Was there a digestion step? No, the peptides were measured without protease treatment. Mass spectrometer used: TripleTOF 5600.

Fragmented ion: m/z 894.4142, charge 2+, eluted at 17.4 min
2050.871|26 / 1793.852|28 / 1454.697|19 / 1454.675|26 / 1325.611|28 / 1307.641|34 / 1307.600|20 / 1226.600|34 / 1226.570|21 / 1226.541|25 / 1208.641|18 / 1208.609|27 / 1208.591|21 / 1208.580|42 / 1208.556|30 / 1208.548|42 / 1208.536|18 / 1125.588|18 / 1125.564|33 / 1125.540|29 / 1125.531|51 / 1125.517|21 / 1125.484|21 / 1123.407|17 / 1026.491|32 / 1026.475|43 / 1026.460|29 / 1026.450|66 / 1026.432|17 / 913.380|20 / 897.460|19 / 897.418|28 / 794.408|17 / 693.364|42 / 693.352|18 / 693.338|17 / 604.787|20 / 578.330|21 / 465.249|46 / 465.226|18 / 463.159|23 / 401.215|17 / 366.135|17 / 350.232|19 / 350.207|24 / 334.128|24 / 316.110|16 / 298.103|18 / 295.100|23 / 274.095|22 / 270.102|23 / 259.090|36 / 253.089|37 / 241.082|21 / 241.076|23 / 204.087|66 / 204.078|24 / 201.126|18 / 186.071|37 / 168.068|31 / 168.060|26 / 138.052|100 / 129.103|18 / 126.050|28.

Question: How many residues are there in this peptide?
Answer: The peptide has 16 residues.

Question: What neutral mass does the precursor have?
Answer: 1786.814 Da, i.e. (m/z − 1.00728) × 2.

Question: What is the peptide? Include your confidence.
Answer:
- IVHDLDTCEVTVEGEE, high

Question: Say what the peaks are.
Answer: 259.090 y2-H2O, 316.110 y3-H2O, 334.128 y3, 350.207 b3, 463.159 y4, 465.249 b4, 578.330 b5, 604.787 b11-H2O++, 693.352 b6, 794.408 b7, 897.418 b8, 1026.460 b9, 1125.531 b10, 1208.556 b11-H2O, 1226.570 b11, 1307.641 b12-H2O, 1325.611 b12, 1454.675 b13

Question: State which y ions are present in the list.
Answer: y3 and y4.